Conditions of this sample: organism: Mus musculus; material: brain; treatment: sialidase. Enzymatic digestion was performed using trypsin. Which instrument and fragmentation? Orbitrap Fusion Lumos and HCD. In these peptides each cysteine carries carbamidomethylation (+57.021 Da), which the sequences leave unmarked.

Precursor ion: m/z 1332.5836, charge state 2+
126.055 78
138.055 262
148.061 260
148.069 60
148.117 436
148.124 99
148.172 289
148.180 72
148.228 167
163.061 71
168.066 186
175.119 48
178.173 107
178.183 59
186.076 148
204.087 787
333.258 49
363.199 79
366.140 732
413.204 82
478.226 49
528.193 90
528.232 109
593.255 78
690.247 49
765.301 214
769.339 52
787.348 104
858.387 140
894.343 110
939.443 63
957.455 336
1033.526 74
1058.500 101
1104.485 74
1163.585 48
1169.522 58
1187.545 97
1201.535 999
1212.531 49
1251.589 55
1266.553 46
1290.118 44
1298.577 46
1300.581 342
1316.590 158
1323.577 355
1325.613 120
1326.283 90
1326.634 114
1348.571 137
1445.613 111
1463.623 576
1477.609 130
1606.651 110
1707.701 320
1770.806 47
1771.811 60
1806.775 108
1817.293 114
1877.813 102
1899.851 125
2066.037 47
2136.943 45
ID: PTVDDTSAAVTEEM(+15.99)PPLEGDDDTSR
ID confidence: 0.99
Other contenders: none in contention
Calculated monoisotopic mass: 2663.1392 Da
Precursor error: +5.0 ppm
Cleavages seen: 16 of 24
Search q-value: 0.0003
From protein: Heat shock protein HSP 90-alpha (Hsp90aa1, P07901)
Protein positions: 704-728
Taxon: Mus musculus
Peptide ends: one end was not made by the enzyme
Order not shown by the fragments: P1-D4, T6-A8, P16-L17, G19-D20, T23-S24
Ion assignments: 175.119 is y1, 363.199 is y3, 413.204 is b4, 478.226 is y4, 528.232 is b5, 593.255 is y5, 765.301 is y7, 769.339 is b8-H2O, 787.348 is b8, 858.387 is b9, 894.343 is y8, 939.443 is b10-H2O, 957.455 is b10, 1058.500 is b11, 1104.485 is y10, 1187.545 is b12, 1201.535 is y11, 1298.577 is b13-H2O, 1300.581 is parent-CH4SO++, 1316.590 is b13, 1323.577 is parent-H2O++, 1348.571 is y12, 1445.613 is b14-H2O, 1463.623 is b14, 1477.609 is y13, 1606.651 is y14, 1707.701 is y15, 1770.806 is b17, 1771.811 is b17 isotope, 1806.775 is y16, 1877.813 is y17, 1899.851 is b18, 2136.943 is y20